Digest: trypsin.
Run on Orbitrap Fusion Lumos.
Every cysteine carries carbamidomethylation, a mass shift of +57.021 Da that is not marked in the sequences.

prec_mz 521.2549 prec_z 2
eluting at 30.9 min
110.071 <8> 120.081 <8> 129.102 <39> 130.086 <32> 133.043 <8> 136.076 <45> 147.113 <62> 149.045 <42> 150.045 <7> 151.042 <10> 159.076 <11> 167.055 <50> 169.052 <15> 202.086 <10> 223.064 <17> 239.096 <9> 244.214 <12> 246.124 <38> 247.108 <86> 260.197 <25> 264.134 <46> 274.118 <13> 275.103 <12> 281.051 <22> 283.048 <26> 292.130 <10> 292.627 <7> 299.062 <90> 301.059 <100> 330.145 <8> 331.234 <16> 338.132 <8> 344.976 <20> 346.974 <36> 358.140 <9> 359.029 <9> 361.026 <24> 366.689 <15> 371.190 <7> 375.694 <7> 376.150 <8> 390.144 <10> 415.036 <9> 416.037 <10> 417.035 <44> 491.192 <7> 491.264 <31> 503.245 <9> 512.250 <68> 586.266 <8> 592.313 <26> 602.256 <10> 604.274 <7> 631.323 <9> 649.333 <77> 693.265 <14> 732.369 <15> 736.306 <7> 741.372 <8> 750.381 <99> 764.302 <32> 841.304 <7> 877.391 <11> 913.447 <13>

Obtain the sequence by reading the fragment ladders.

Since the precursor at m/z 521.2549 has charge 2+, its neutral mass is 1040.495 Da.

y ions in order from the C-terminus, measured from water plus a proton (19.018):
y1 147.113: +128.095 = K
y2 260.197: +113.084 = L/I
y3 331.234: +71.037 = A
y4 491.264: +160.030 = C(+57.02)
y5 592.313: +101.049 = T
y6 649.333: +57.020 = G
y7 750.381: +101.048 = T
y8 913.447: +163.066 = Y
Between the last y ion and the whole peptide (MH+): 128.06 = Q

So the match is QYTGTCALK, and its mass works out to 1040.496 Da. The mass differences alone cannot distinguish L from I.

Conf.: 0.99
Peak identities: 129.102 y1-H2O+, 130.086 y1-NH3+, 133.043 immonium C(cam), 136.076 immonium Y, 147.113 y1+, 159.076 int(TG), 260.197 y2+, 264.134 a2+, 274.118 b2-H2O+, 275.103 b2-NH3+, 292.130 b2+, 331.234 y3+, 366.689 y7-H2O++, 375.694 y7++, 376.150 b3-NH3+, 390.144 int(GTCA), 491.264 y4+, 512.250 precursor-H2O++, 592.313 y5+, 631.323 y6-H2O+, 649.333 y6+, 693.265 b6-H2O+, 732.369 y7-H2O+, 750.381 y7+, 764.302 b7-H2O+, 877.391 b8-H2O+, 913.447 y8+